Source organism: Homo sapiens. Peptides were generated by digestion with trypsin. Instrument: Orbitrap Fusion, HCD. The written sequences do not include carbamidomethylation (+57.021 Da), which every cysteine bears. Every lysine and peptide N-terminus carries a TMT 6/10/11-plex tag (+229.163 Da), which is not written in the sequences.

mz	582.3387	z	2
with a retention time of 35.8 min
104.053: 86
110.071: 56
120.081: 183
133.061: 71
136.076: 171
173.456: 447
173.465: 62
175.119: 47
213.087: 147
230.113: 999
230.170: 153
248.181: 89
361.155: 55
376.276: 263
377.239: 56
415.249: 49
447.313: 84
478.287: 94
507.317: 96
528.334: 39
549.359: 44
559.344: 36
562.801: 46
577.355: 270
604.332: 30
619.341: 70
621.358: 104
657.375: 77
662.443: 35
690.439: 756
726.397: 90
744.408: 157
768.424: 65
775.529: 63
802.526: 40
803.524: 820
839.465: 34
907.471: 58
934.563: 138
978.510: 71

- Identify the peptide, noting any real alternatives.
  FTVLLMPN
Est. probability: 99%

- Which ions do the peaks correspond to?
  imm. M 104.053; imm. F 120.081; y1 133.061; y2-NH3 213.087; y2 230.113; cleaved tag 230.170; y3 361.155; b1 377.239; b2 478.287; a3 549.359; b3-H2O 559.344; b3 577.355; a4 662.443; b4 690.439; a5 775.529; b5 803.524; b6 934.563

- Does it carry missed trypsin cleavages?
  Count: 0.

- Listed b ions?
  b1, b2, b3, b4, b5 and b6.

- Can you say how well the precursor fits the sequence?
  Since the calculated m/z is 582.3384, the error works out to +0.5 ppm.

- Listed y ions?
  y1, y2 and y3.